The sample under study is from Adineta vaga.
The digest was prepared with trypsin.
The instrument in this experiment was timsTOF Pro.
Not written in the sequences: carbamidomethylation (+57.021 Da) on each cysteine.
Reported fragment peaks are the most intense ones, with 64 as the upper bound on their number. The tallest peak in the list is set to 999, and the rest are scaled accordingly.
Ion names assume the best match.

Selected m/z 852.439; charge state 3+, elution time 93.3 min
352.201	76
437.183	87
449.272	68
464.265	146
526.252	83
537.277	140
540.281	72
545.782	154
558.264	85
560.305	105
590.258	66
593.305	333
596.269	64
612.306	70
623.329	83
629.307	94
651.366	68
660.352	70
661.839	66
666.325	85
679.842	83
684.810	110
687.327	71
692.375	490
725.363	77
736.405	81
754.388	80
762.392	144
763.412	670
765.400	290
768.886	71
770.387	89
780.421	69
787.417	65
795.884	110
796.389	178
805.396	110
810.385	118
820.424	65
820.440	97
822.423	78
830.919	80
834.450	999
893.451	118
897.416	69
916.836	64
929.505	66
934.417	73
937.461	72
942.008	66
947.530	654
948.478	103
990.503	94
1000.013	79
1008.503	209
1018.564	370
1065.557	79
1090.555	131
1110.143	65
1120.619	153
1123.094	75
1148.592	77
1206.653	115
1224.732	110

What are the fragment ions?
464.265 y4 | 593.305 y5 +E | 692.375 y6 +V | 763.412 y7 +A | 834.450 y8 +A | 947.530 y9 +I | 1018.564 y10 +A | 560.305 y11++ +T | 1206.653 y12 +S | 1008.503 y19++ | 1123.094 y21++ +TK | 540.281 b4 | 1090.555 b9 | 545.782 b9++ | 929.505 y9-H2O | 1000.013 y19-NH3++ | 537.277 b9-NH3++ | 666.325 b11-H2O++ | 795.884 b14-H2O++ | 796.389 b14-NH3++

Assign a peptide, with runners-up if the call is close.
YFTKPPLDQMQSTAIAAVEAAFR
Probability: 0.99

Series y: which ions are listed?
y4, y5, y6, y7, y8, y9, y10, y11, y12, y19 and y21.